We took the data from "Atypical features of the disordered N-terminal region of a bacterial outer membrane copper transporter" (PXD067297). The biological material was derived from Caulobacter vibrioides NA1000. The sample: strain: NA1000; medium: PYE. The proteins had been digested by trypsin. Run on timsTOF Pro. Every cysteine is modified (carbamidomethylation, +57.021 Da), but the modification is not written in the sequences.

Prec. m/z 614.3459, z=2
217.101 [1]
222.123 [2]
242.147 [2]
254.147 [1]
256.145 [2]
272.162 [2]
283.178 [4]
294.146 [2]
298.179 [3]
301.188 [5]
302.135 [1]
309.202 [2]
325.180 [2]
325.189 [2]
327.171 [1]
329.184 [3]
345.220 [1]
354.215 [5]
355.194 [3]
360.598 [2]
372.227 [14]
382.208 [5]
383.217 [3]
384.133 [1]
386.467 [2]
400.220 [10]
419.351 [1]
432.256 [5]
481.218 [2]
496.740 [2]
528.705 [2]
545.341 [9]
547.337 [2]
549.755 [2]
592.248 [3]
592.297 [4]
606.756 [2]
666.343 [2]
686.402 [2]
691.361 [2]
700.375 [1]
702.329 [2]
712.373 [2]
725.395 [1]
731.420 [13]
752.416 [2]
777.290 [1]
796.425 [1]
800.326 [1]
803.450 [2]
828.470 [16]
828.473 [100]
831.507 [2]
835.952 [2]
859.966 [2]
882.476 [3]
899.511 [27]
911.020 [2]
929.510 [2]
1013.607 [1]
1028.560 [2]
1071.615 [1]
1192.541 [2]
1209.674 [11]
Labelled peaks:
272.16	internal TGL
301.19	a4
329.18	b4
372.23	a5
382.21	b5-H2O
400.22	b5
432.26	y4
545.34	y5
731.42	y6
828.47	y7
882.48	y8-NH3
899.51	y8
Candidates, best first:
1. GTGLAPWLSVAR (very high, 99%)
Modified residues: none
Molecular formula: C56H90N16O15
Calculated monoisotopic mass: 1226.6772 Da
Backbone bonds with an ion: 5 of 11
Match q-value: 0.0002
Protein match: ferredoxin--NADP(+) reductase (CCNA_03314, A0A0H3CCT2)
Taxon: Caulobacter vibrioides
Measured neutral mass: 1226.677 Da
Termini: one end was not made by the enzyme